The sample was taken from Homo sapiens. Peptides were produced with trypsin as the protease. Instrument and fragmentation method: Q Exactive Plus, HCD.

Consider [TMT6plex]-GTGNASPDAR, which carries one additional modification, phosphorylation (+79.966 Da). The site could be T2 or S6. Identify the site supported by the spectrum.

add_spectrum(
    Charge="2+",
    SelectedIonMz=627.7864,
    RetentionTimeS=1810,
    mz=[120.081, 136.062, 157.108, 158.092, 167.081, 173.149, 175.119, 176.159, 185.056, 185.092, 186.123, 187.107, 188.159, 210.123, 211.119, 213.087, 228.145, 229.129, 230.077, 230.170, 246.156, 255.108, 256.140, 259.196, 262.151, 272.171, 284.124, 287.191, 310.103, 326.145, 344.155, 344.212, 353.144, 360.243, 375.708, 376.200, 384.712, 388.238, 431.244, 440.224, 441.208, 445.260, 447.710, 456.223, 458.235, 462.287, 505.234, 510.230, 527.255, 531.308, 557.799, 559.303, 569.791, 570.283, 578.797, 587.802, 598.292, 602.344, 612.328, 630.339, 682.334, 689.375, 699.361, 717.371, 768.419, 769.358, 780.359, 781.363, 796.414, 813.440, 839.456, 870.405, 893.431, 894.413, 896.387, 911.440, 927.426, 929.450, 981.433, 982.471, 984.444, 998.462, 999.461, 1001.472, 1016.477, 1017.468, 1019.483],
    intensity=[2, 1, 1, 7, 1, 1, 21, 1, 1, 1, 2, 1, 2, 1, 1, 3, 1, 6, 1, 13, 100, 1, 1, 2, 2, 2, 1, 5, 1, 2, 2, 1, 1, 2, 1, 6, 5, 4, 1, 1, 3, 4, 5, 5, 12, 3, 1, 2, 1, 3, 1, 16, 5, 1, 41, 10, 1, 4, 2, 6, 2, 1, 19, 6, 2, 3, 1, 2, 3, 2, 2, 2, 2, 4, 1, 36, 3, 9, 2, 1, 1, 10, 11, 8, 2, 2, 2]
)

It is S6, and not T2, that fits b2 at 388.238, b4 at 559.303 and b5 at 630.339. S6 is the site: [TMT6plex]-GTGNAS[Phospho]PDAR.

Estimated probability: 0.99
Fragment annotation:
157.108	y1-18
158.092	y1-17
175.119	y1
185.092	int(PD-28)
213.087	int(PD)
228.145	y2-18
229.129	y2-17
230.170	tag ion
246.156	y2
259.196	a1
284.124	int(PDA)
287.191	b1
344.155	y3-17
360.243	a2
388.238	b2
440.224	y4-18
441.208	y4-17
445.260	b3
458.235	y4
527.255	y5-98
531.308	a4
559.303	b4
578.797	p-98^2+
598.292	y6-98
602.344	a5
612.328	b5-18
630.339	b5
699.361	b6-98
769.358	y8-98
796.414	b7-98
870.405	y9-98
911.440	b8-98
982.471	b9-98